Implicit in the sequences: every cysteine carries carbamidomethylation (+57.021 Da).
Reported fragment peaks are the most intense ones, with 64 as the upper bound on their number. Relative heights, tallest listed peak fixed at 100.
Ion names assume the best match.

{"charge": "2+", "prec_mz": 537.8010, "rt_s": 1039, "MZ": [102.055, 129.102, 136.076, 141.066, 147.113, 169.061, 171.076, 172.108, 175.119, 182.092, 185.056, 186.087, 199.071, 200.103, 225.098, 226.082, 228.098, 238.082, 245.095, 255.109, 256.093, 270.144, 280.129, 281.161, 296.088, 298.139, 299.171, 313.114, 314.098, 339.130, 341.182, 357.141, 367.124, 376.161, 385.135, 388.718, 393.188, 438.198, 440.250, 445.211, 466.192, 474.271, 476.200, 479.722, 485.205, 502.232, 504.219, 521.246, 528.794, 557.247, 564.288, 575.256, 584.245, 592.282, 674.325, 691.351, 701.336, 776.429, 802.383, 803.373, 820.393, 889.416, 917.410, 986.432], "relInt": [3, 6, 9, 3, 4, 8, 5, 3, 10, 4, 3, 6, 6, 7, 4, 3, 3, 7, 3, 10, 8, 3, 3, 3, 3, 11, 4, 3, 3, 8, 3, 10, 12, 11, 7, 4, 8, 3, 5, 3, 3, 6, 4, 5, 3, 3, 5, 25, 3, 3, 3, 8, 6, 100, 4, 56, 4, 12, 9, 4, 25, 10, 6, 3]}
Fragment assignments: none
Ranked matches: not identified
Neutral mass: 1073.587 Da

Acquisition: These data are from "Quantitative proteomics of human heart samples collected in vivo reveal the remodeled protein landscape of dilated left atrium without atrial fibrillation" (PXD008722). Sample organism: Homo sapiens. Experimental condition: material: right atrium biopsy; clinical group: mitral valve regurgitation; fraction: 8. Cleaved with trypsin. Fragment spectra were generated by HCD and measured on Q Exactive.